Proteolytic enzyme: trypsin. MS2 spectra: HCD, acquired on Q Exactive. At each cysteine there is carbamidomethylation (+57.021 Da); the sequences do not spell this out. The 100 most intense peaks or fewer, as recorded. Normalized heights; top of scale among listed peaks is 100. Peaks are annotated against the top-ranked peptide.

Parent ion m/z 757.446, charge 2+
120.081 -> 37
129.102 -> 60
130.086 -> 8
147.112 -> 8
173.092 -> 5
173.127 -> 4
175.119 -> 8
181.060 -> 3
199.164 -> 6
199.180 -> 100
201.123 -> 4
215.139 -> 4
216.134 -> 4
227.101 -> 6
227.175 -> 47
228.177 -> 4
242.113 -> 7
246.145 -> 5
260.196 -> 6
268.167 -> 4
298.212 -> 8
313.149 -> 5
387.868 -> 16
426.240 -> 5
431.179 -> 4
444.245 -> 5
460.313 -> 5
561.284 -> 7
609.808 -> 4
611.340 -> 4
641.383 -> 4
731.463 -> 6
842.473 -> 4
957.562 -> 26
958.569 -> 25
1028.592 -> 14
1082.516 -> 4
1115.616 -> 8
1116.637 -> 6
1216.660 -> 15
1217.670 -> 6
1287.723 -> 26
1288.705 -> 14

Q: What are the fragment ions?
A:
260.196 y2
460.313 y4
731.463 y7
957.562 y9
1028.592 y10
1115.616 y11
1216.660 y12
1287.723 y13
227.175 b2
298.212 b3
199.180 a2
173.092 internal AT
173.127 internal LS-CO
201.123 internal LS
216.134 internal SK
227.101 internal PE
611.340 internal PETGLL
228.177 b2 iso1
958.569 y9 iso1
1217.670 y12 iso1

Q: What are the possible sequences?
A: LIATSAPETGLLSKL (confident, 99%)